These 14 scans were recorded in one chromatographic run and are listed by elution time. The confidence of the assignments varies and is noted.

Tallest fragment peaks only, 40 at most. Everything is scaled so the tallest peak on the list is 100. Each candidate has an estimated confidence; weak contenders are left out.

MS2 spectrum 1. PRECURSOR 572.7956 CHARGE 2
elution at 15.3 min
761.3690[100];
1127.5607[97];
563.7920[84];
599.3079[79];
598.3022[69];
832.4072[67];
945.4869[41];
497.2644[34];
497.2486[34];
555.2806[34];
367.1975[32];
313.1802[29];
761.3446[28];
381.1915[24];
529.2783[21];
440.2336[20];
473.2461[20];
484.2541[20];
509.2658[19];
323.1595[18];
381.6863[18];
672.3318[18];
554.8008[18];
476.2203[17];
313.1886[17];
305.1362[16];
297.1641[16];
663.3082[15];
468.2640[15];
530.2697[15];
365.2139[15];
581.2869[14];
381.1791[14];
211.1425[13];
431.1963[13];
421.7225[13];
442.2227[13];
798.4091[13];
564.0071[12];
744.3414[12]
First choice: QALAYTGHQR 0.99
Error: -1.6 ppm
Explained intensity: 49%
Cleavages seen: 6 of 9
Protein match: AcrR-family transcriptional regulator (CCNA_01044, A0A0H3C8H8)
Peak labels:
761.3690[100] [y6];
1127.5607[97] [unknown];
563.7920[84] [parent-H2O^2];
599.3079[79] [unknown];
598.3022[69] [y5];
832.4072[67] [y7];
945.4869[41] [y8];
497.2644[34] [y4];
497.2486[34] [unknown];
555.2806[34] [unknown];
367.1975[32] [b4-NH3];
313.1802[29] [unknown];
761.3446[28] [unknown];
381.1915[24] [y6^2];
529.2783[21] [b5-H2O];
440.2336[20] [y3];
473.2461[20] [y8^2];
484.2541[20] [unknown];
509.2658[19] [unknown];
323.1595[18] [unknown];
381.6863[18] [unknown];
672.3318[18] [unknown];
554.8008[18] [unknown];
476.2203[17] [unknown];
313.1886[17] [b3];
305.1362[16] [unknown];
297.1641[16] [unknown];
663.3082[15] [unknown];
468.2640[15] [unknown];
530.2697[15] [b5-NH3];
365.2139[15] [unknown];
581.2869[14] [y5-NH3];
381.1791[14] [unknown];
211.1425[13] [unknown];
431.1963[13] [unknown];
421.7225[13] [unknown];
442.2227[13] [unknown];
798.4091[13] [unknown];
564.0071[12] [unknown];
744.3414[12] [y6-NH3]

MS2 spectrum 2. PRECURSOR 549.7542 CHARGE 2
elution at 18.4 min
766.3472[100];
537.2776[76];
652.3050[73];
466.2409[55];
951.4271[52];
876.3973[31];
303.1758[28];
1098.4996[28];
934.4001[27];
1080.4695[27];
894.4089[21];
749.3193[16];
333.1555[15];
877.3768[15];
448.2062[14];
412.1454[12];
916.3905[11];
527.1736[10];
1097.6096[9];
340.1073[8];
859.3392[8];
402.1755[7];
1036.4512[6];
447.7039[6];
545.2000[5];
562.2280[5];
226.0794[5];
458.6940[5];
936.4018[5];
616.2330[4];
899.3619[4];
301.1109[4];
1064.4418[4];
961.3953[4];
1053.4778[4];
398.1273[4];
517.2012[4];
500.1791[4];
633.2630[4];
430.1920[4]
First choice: FGQNDAYGAR 0.99
Error: +4.4 ppm
Explained intensity: 78%
Cleavages seen: 7 of 9
Protein match: TonB-dependent receptor (CCNA_03023, A0A0H3CAJ6)
Peak labels:
766.3472[100] [y7];
537.2776[76] [y5];
652.3050[73] [y6];
466.2409[55] [y4];
951.4271[52] [y9];
876.3973[31] [y8-H2O];
303.1758[28] [y3];
1098.4996[28] [parent];
934.4001[27] [y9-NH3];
1080.4695[27] [unknown];
894.4089[21] [y8];
749.3193[16] [y7-NH3];
333.1555[15] [b3];
877.3768[15] [y8-NH3];
448.2062[14] [unknown];
412.1454[12] [unknown];
916.3905[11] [unknown];
527.1736[10] [unknown];
1097.6096[9] [unknown];
340.1073[8] [unknown];
859.3392[8] [unknown];
402.1755[7] [unknown];
1036.4512[6] [unknown];
447.7039[6] [y8^2];
545.2000[5] [b5-NH3];
562.2280[5] [b5];
226.0794[5] [unknown];
458.6940[5] [unknown];
936.4018[5] [unknown];
616.2330[4] [b6-NH3];
899.3619[4] [unknown];
301.1109[4] [unknown];
1064.4418[4] [unknown];
961.3953[4] [unknown];
1053.4778[4] [unknown];
398.1273[4] [unknown];
517.2012[4] [unknown];
500.1791[4] [unknown];
633.2630[4] [b6];
430.1920[4] [unknown]

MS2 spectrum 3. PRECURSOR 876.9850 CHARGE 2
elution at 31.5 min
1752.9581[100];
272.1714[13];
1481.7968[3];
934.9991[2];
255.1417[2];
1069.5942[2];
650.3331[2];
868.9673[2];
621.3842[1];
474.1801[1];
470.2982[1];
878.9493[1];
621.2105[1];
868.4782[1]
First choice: RLLSQGATELPVTDPR 0.60
Peak labels:
1752.9581[100] [parent];
272.1714[13] [y2];
1481.7968[3] [b14];
934.9991[2] [unknown];
255.1417[2] [y2-NH3];
1069.5942[2] [b10];
650.3331[2] [unknown];
868.9673[2] [unknown];
621.3842[1] [unknown];
474.1801[1] [unknown];
470.2982[1] [unknown];
878.9493[1] [unknown];
621.2105[1] [unknown];
868.4782[1] [parent-NH3^2]

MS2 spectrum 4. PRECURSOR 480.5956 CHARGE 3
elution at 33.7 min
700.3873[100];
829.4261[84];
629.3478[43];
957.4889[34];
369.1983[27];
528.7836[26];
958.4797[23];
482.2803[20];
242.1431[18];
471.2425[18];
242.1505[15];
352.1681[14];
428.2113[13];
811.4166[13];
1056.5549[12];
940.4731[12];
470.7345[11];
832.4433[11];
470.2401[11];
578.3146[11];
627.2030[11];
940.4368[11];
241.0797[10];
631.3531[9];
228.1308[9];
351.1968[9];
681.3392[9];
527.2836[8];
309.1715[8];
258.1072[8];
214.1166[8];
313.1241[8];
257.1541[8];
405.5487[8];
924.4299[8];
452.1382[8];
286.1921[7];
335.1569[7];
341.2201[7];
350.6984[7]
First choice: AAAAVVQEAFLHGR 0.99
Error: -2.2 ppm
Explained intensity: 69%
Cleavages seen: 9 of 13
Protein match: 3-isopropylmalate dehydratase large subunit (leuC, B8GY66)
Peak labels:
700.3873[100] [y6];
829.4261[84] [y7];
629.3478[43] [y5];
957.4889[34] [y8];
369.1983[27] [y3];
528.7836[26] [y9^2];
958.4797[23] [unknown];
482.2803[20] [y4];
242.1431[18] [unknown];
471.2425[18] [unknown];
242.1505[15] [internal AAV];
352.1681[14] [y3-NH3];
428.2113[13] [internal VQEA];
811.4166[13] [b9];
1056.5549[12] [y9];
940.4731[12] [b10-H2O];
470.7345[11] [y8-NH3^2];
832.4433[11] [unknown];
470.2401[11] [y8-H2O^2];
578.3146[11] [y10^2];
627.2030[11] [unknown];
940.4368[11] [unknown];
241.0797[10] [unknown];
631.3531[9] [unknown];
228.1308[9] [unknown];
351.1968[9] [unknown];
681.3392[9] [unknown];
527.2836[8] [unknown];
309.1715[8] [unknown];
258.1072[8] [internal QE];
214.1166[8] [b3];
313.1241[8] [unknown];
257.1541[8] [unknown];
405.5487[8] [unknown];
924.4299[8] [unknown];
452.1382[8] [unknown];
286.1921[7] [unknown];
335.1569[7] [unknown];
341.2201[7] [unknown];
350.6984[7] [y6^2]

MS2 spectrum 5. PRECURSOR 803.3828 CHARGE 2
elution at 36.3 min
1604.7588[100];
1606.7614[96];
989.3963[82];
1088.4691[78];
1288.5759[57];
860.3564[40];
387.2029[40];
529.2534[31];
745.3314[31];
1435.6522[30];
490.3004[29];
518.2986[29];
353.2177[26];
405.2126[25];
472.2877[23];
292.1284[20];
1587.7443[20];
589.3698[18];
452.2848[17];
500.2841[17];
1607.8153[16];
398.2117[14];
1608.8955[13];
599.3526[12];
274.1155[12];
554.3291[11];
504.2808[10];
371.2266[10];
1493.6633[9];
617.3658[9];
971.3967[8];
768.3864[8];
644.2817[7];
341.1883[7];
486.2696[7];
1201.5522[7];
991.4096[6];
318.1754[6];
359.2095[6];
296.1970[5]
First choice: LGFSLVEDTDMGHGK 0.99
Error: +0.4 ppm
Explained intensity: 60%
Cleavages seen: 11 of 14
Protein match: Glyoxalase family protein (CCNA_02101, A0A0H3C868)
Peak labels:
1604.7588[100] [unknown];
1606.7614[96] [unknown];
989.3963[82] [y9];
1088.4691[78] [y10];
1288.5759[57] [y12];
860.3564[40] [y8];
387.2029[40] [b4-H2O];
529.2534[31] [y5];
745.3314[31] [y7];
1435.6522[30] [y13];
490.3004[29] [a5];
518.2986[29] [b5];
353.2177[26] [unknown];
405.2126[25] [b4];
472.2877[23] [unknown];
292.1284[20] [internal GFS];
1587.7443[20] [unknown];
589.3698[18] [a6];
452.2848[17] [unknown];
500.2841[17] [b5-H2O];
1607.8153[16] [unknown];
398.2117[14] [y4];
1608.8955[13] [unknown];
599.3526[12] [b6-H2O];
274.1155[12] [unknown];
554.3291[11] [unknown];
504.2808[10] [unknown];
371.2266[10] [unknown];
1493.6633[9] [unknown];
617.3658[9] [b6];
971.3967[8] [y9-H2O];
768.3864[8] [unknown];
644.2817[7] [y6];
341.1883[7] [y3];
486.2696[7] [unknown];
1201.5522[7] [y11];
991.4096[6] [unknown];
318.1754[6] [b3];
359.2095[6] [unknown];
296.1970[5] [unknown]

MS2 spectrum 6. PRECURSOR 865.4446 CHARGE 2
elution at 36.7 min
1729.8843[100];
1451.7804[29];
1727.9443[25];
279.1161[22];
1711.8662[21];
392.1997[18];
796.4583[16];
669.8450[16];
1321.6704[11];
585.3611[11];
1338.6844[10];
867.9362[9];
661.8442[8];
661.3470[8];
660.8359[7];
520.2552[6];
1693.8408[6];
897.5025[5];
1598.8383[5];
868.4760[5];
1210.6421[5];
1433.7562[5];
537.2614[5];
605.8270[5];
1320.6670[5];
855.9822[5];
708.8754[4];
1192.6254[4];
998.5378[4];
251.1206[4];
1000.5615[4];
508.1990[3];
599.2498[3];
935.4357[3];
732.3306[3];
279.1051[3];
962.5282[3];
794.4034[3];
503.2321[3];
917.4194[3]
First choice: MFLSTFEKQLDSKR 0.60
Peak labels:
1729.8843[100] [parent];
1451.7804[29] [y12];
1727.9443[25] [unknown];
279.1161[22] [b2];
1711.8662[21] [unknown];
392.1997[18] [b3];
796.4583[16] [unknown];
669.8450[16] [y11^2];
1321.6704[11] [y11-NH3];
585.3611[11] [unknown];
1338.6844[10] [y11];
867.9362[9] [unknown];
661.8442[8] [y11-NH3^2 isotope];
661.3470[8] [y11-NH3^2];
660.8359[7] [y11-H2O^2];
520.2552[6] [unknown];
1693.8408[6] [unknown];
897.5025[5] [unknown];
1598.8383[5] [y13];
868.4760[5] [unknown];
1210.6421[5] [unknown];
1433.7562[5] [y12-H2O];
537.2614[5] [unknown];
605.8270[5] [unknown];
1320.6670[5] [y11-H2O];
855.9822[5] [unknown];
708.8754[4] [unknown];
1192.6254[4] [unknown];
998.5378[4] [unknown];
251.1206[4] [a2];
1000.5615[4] [unknown];
508.1990[3] [unknown];
599.2498[3] [unknown];
935.4357[3] [unknown];
732.3306[3] [unknown];
279.1051[3] [unknown];
962.5282[3] [unknown];
794.4034[3] [unknown];
503.2321[3] [unknown];
917.4194[3] [unknown]

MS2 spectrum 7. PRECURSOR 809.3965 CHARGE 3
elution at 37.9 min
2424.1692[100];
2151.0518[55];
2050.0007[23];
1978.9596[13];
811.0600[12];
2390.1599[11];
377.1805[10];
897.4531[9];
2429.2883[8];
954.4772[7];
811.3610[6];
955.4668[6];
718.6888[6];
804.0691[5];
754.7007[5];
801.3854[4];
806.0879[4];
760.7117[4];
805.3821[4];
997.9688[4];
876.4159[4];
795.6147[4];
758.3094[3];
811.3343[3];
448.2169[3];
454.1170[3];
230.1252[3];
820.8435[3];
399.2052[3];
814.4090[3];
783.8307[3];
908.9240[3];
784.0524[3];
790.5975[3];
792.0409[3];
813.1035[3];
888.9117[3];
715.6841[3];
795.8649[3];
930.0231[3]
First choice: FQTAADLSFLMTEEREEPRR 0.60
Peak labels:
2424.1692[100] [unknown];
2151.0518[55] [y18];
2050.0007[23] [y17];
1978.9596[13] [y16];
811.0600[12] [unknown];
2390.1599[11] [unknown];
377.1805[10] [b3];
897.4531[9] [unknown];
2429.2883[8] [unknown];
954.4772[7] [y15^2];
811.3610[6] [unknown];
955.4668[6] [unknown];
718.6888[6] [unknown];
804.0691[5] [unknown];
754.7007[5] [unknown];
801.3854[4] [unknown];
806.0879[4] [unknown];
760.7117[4] [unknown];
805.3821[4] [unknown];
997.9688[4] [unknown];
876.4159[4] [unknown];
795.6147[4] [unknown];
758.3094[3] [unknown];
811.3343[3] [unknown];
448.2169[3] [b4];
454.1170[3] [unknown];
230.1252[3] [unknown];
820.8435[3] [unknown];
399.2052[3] [unknown];
814.4090[3] [unknown];
783.8307[3] [unknown];
908.9240[3] [unknown];
784.0524[3] [unknown];
790.5975[3] [unknown];
792.0409[3] [unknown];
813.1035[3] [unknown];
888.9117[3] [unknown];
715.6841[3] [unknown];
795.8649[3] [unknown];
930.0231[3] [unknown]

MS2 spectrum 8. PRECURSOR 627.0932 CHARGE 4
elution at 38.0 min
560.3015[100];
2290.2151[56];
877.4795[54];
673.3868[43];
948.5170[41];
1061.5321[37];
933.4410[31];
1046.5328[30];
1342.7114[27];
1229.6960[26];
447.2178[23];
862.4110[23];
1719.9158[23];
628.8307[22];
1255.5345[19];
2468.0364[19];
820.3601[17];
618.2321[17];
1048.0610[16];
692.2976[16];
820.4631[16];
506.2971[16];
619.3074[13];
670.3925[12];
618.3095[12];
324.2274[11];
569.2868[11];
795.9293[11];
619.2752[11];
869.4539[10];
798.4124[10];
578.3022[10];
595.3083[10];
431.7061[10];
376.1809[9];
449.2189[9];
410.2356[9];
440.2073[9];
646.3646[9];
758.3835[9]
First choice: SKPVNEHDQLKPALAGFIIANDK 0.90
Error: +2.0 ppm
Explained intensity: 46%
Cleavages seen: 9 of 22
Protein match: GumN superfamily protein (CCNA_00732, A0A0H3C4G8)
Peak labels:
560.3015[100] [y5];
2290.2151[56] [y21];
877.4795[54] [y8];
673.3868[43] [y6];
948.5170[41] [y9];
1061.5321[37] [unknown];
933.4410[31] [unknown];
1046.5328[30] [unknown];
1342.7114[27] [unknown];
1229.6960[26] [y12];
447.2178[23] [y4];
862.4110[23] [unknown];
1719.9158[23] [unknown];
628.8307[22] [unknown];
1255.5345[19] [unknown];
2468.0364[19] [unknown];
820.3601[17] [unknown];
618.2321[17] [unknown];
1048.0610[16] [unknown];
692.2976[16] [internal PVNEHD];
820.4631[16] [y7];
506.2971[16] [unknown];
619.3074[13] [unknown];
670.3925[12] [y13-H2O^2];
618.3095[12] [unknown];
324.2274[11] [unknown];
569.2868[11] [unknown];
795.9293[11] [unknown];
619.2752[11] [unknown];
869.4539[10] [unknown];
798.4124[10] [unknown];
578.3022[10] [unknown];
595.3083[10] [unknown];
431.7061[10] [unknown];
376.1809[9] [y3];
449.2189[9] [unknown];
410.2356[9] [unknown];
440.2073[9] [unknown];
646.3646[9] [unknown];
758.3835[9] [unknown]

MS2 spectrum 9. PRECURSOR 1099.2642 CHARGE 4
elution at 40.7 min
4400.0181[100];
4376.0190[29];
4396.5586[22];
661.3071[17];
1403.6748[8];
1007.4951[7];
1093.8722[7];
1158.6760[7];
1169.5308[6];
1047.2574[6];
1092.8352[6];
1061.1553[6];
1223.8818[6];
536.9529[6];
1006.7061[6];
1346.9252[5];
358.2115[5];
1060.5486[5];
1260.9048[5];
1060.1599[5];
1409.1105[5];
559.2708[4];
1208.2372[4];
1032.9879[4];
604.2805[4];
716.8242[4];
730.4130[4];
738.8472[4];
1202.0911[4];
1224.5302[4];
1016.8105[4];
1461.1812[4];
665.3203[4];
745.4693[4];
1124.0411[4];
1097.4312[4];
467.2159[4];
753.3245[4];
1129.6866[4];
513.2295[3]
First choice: KLDPYLNVDPGTMSPYQHGEVFVTDDGAETDLDLGHYER 0.60
Peak labels:
4400.0181[100] [unknown];
4376.0190[29] [unknown];
4396.5586[22] [unknown];
661.3071[17] [y5];
1403.6748[8] [unknown];
1007.4951[7] [unknown];
1093.8722[7] [unknown];
1158.6760[7] [unknown];
1169.5308[6] [y21^2];
1047.2574[6] [unknown];
1092.8352[6] [unknown];
1061.1553[6] [unknown];
1223.8818[6] [unknown];
536.9529[6] [unknown];
1006.7061[6] [unknown];
1346.9252[5] [unknown];
358.2115[5] [unknown];
1060.5486[5] [unknown];
1260.9048[5] [unknown];
1060.1599[5] [unknown];
1409.1105[5] [unknown];
559.2708[4] [y9^2];
1208.2372[4] [unknown];
1032.9879[4] [unknown];
604.2805[4] [y4];
716.8242[4] [unknown];
730.4130[4] [b6];
738.8472[4] [unknown];
1202.0911[4] [unknown];
1224.5302[4] [unknown];
1016.8105[4] [unknown];
1461.1812[4] [unknown];
665.3203[4] [y11-H2O^2];
745.4693[4] [unknown];
1124.0411[4] [unknown];
1097.4312[4] [unknown];
467.2159[4] [y3];
753.3245[4] [unknown];
1129.6866[4] [unknown];
513.2295[3] [unknown]

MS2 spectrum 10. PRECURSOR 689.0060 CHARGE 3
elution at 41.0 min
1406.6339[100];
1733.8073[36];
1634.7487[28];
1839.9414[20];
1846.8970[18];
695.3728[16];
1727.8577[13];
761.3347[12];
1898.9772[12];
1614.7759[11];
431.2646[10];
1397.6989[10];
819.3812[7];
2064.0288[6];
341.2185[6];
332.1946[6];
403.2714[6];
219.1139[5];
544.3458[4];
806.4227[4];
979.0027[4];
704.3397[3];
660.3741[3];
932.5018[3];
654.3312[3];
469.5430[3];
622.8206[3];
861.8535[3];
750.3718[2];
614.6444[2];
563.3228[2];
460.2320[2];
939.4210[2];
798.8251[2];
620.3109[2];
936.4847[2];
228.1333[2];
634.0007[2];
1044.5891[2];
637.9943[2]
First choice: AFIVIDPPFERPDDYDR 0.90
Error: +0.4 ppm
Explained intensity: 59%
Cleavages seen: 5 of 16
Protein match: Ribosomal RNA large subunit methyltransferase J (rlmJ, A0A0H3C6L3)
Peak labels:
1406.6339[100] [y11];
1733.8073[36] [y14];
1634.7487[28] [y13];
1839.9414[20] [unknown];
1846.8970[18] [y15];
695.3728[16] [unknown];
1727.8577[13] [unknown];
761.3347[12] [y12^2];
1898.9772[12] [unknown];
1614.7759[11] [unknown];
431.2646[10] [b4];
1397.6989[10] [unknown];
819.3812[7] [unknown];
2064.0288[6] [unknown];
341.2185[6] [unknown];
332.1946[6] [b3];
403.2714[6] [a4];
219.1139[5] [b2];
544.3458[4] [b5];
806.4227[4] [unknown];
979.0027[4] [unknown];
704.3397[3] [unknown];
660.3741[3] [unknown];
932.5018[3] [unknown];
654.3312[3] [unknown];
469.5430[3] [unknown];
622.8206[3] [unknown];
861.8535[3] [unknown];
750.3718[2] [unknown];
614.6444[2] [unknown];
563.3228[2] [unknown];
460.2320[2] [unknown];
939.4210[2] [unknown];
798.8251[2] [unknown];
620.3109[2] [unknown];
936.4847[2] [unknown];
228.1333[2] [unknown];
634.0007[2] [unknown];
1044.5891[2] [unknown];
637.9943[2] [unknown]

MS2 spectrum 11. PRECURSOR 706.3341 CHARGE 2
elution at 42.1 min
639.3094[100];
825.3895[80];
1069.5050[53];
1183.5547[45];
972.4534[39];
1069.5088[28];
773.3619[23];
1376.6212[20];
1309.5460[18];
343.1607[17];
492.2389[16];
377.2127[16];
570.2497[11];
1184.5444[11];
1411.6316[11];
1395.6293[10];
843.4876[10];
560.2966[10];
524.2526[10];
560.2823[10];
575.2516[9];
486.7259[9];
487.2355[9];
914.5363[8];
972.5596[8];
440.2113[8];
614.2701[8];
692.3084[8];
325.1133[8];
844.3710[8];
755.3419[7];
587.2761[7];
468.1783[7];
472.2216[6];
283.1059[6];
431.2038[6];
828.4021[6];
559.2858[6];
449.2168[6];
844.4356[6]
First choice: LDNPFWFDTTR 0.99
Error: -2.2 ppm
Explained intensity: 62%
Cleavages seen: 7 of 10
Protein match: histidine kinase (CCNA_03027, A0A0H3CDR0)
Peak labels:
639.3094[100] [y5];
825.3895[80] [y6];
1069.5050[53] [unknown];
1183.5547[45] [y9];
972.4534[39] [y7];
1069.5088[28] [y8];
773.3619[23] [b6];
1376.6212[20] [unknown];
1309.5460[18] [unknown];
343.1607[17] [b3];
492.2389[16] [y4];
377.2127[16] [y3];
570.2497[11] [b5-NH3];
1184.5444[11] [unknown];
1411.6316[11] [unknown];
1395.6293[10] [unknown];
843.4876[10] [unknown];
560.2966[10] [unknown];
524.2526[10] [unknown];
560.2823[10] [unknown];
575.2516[9] [unknown];
486.7259[9] [y7^2];
487.2355[9] [unknown];
914.5363[8] [unknown];
972.5596[8] [unknown];
440.2113[8] [b4];
614.2701[8] [unknown];
692.3084[8] [unknown];
325.1133[8] [unknown];
844.3710[8] [unknown];
755.3419[7] [b6-H2O];
587.2761[7] [b5];
468.1783[7] [unknown];
472.2216[6] [unknown];
283.1059[6] [unknown];
431.2038[6] [internal PFW];
828.4021[6] [unknown];
559.2858[6] [a5];
449.2168[6] [unknown];
844.4356[6] [unknown]

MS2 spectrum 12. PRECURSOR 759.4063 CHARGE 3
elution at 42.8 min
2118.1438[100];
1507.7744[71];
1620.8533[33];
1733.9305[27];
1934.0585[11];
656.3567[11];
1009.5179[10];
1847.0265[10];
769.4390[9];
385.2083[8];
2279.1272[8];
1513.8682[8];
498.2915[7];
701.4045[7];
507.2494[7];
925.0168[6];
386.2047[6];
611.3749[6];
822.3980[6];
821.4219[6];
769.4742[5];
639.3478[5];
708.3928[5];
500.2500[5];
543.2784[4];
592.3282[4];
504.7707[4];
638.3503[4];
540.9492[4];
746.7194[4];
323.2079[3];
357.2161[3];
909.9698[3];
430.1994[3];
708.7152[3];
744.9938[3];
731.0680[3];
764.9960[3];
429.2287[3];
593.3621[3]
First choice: SAPSSLILPGLMTPSGGYKPFR 0.90
Error: -2.8 ppm
Explained intensity: 71%
Cleavages seen: 7 of 21
Protein match: Ribonucleoside-diphosphate reductase subunit beta (CCNA_00261, A0A0H3C4U9)
Peak labels:
2118.1438[100] [y20];
1507.7744[71] [y14];
1620.8533[33] [y15];
1733.9305[27] [y16];
1934.0585[11] [y18];
656.3567[11] [b7];
1009.5179[10] [unknown];
1847.0265[10] [y17];
769.4390[9] [b8];
385.2083[8] [internal PSSL];
2279.1272[8] [unknown];
1513.8682[8] [unknown];
498.2915[7] [internal PSSLI];
701.4045[7] [unknown];
507.2494[7] [unknown];
925.0168[6] [unknown];
386.2047[6] [unknown];
611.3749[6] [internal PSSLIL];
822.3980[6] [unknown];
821.4219[6] [unknown];
769.4742[5] [unknown];
639.3478[5] [unknown];
708.3928[5] [unknown];
500.2500[5] [unknown];
543.2784[4] [b6];
592.3282[4] [unknown];
504.7707[4] [y9^2];
638.3503[4] [b7-H2O];
540.9492[4] [unknown];
746.7194[4] [unknown];
323.2079[3] [unknown];
357.2161[3] [unknown];
909.9698[3] [unknown];
430.1994[3] [b5];
708.7152[3] [unknown];
744.9938[3] [unknown];
731.0680[3] [unknown];
764.9960[3] [unknown];
429.2287[3] [unknown];
593.3621[3] [unknown]

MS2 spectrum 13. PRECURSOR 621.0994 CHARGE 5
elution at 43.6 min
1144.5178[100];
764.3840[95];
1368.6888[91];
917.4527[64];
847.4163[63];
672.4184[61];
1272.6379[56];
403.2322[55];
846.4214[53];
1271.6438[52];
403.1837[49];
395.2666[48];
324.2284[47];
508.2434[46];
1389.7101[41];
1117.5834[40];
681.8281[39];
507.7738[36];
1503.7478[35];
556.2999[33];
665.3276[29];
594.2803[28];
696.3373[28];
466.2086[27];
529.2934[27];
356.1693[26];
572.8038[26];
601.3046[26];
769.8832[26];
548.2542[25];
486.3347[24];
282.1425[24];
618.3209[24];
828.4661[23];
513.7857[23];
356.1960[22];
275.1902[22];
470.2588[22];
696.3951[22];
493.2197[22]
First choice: DGPHSVWVHEFVLDDPAGEHIVFDEVR 0.90
Error: -2.3 ppm
Explained intensity: 43%
Cleavages seen: 9 of 26
Protein match: NAD-specific glutamate dehydrogenase GdhZ (gdhZ, A0A0H3C571)
Peak labels:
1144.5178[100] [b10];
764.3840[95] [y6];
1368.6888[91] [y12];
917.4527[64] [unknown];
847.4163[63] [y15-H2O^2];
672.4184[61] [unknown];
1272.6379[56] [y11 isotope];
403.2322[55] [y3];
846.4214[53] [unknown];
1271.6438[52] [y11];
403.1837[49] [unknown];
395.2666[48] [unknown];
324.2284[47] [unknown];
508.2434[46] [b9^2];
1389.7101[41] [unknown];
1117.5834[40] [unknown];
681.8281[39] [unknown];
507.7738[36] [y8^2];
1503.7478[35] [b13];
556.2999[33] [unknown];
665.3276[29] [y5];
594.2803[28] [unknown];
696.3373[28] [y18^3];
466.2086[27] [unknown];
529.2934[27] [unknown];
356.1693[26] [unknown];
572.8038[26] [unknown];
601.3046[26] [unknown];
769.8832[26] [unknown];
548.2542[25] [unknown];
486.3347[24] [unknown];
282.1425[24] [unknown];
618.3209[24] [unknown];
828.4661[23] [unknown];
513.7857[23] [unknown];
356.1960[22] [unknown];
275.1902[22] [unknown];
470.2588[22] [unknown];
696.3951[22] [unknown];
493.2197[22] [unknown]

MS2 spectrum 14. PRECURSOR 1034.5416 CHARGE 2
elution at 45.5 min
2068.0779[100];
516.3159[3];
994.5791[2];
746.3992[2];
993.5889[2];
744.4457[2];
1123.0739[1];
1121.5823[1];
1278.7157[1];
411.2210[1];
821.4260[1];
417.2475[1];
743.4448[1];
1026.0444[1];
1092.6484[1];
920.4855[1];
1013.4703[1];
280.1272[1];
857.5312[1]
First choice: DLSIMTEGEVHLNIVEIR 0.90
Error: +0.8 ppm
Explained intensity: 91%
Cleavages seen: 7 of 17
Protein match: Small ribosomal subunit protein uS3 (rpsC, B8H4E0)
Peak labels:
2068.0779[100] [parent];
516.3159[3] [y4];
994.5791[2] [unknown];
746.3992[2] [y13-NH3^2];
993.5889[2] [y8];
744.4457[2] [unknown];
1123.0739[1] [unknown];
1121.5823[1] [unknown];
1278.7157[1] [y11];
411.2210[1] [b4-H2O];
821.4260[1] [unknown];
417.2475[1] [y3];
743.4448[1] [y6];
1026.0444[1] [unknown];
1092.6484[1] [y9];
920.4855[1] [y16^2];
1013.4703[1] [unknown];
280.1272[1] [unknown];
857.5312[1] [unknown]

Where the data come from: The sample is from Caulobacter vibrioides NA1000. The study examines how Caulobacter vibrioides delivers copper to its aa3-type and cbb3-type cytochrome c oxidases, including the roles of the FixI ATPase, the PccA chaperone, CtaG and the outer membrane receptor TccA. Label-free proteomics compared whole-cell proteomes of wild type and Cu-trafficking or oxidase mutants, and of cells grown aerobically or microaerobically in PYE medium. Sample details: strain: NA1000; material: whole cells. Peptides were produced with trypsin as the protease. Note that the instrument was timsTOF Pro.